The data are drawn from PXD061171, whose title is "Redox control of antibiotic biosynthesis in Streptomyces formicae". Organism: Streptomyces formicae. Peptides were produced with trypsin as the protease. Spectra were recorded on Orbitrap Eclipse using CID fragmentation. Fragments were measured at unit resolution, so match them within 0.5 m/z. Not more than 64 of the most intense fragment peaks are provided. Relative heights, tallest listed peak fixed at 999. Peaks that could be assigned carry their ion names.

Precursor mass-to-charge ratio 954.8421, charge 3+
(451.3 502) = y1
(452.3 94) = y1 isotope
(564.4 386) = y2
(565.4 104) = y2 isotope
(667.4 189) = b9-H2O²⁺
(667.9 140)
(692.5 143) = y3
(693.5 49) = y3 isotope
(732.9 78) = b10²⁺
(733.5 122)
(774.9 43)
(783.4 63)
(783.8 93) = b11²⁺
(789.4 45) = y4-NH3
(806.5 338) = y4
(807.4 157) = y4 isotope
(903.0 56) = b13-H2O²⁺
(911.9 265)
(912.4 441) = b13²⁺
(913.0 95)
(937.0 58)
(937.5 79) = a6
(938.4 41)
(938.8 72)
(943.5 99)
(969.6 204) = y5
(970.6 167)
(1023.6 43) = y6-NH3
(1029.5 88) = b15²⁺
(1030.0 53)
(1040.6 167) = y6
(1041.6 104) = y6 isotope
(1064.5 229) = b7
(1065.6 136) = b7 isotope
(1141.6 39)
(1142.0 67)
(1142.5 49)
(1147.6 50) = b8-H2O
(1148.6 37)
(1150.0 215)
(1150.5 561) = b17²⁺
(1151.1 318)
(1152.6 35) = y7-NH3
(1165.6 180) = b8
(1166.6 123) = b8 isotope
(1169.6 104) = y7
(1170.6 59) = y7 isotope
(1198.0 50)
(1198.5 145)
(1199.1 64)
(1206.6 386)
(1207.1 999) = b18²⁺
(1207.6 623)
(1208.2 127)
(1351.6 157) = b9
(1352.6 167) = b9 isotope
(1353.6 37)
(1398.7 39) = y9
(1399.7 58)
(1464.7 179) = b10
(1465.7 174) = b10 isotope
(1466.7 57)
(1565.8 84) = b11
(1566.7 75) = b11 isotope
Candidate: [+304.2071]-TQTSENVTWLTQEAYNQLK[+304.2071]
Reliability: 0.99
Modified residues: a TMTpro tag on the N-terminus and a TMTpro tag on K19
Chemical formula: C114[13C]14H202N28[15N]4O41
Theoretical neutral mass: 2861.5056 Da
Precursor mass error: -0.4 ppm
Explained intensity: 66%
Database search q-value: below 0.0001
Source protein: Transcription elongation factor GreA (greA, A0A291QE87)
Residues the ladder does not order: T1-V7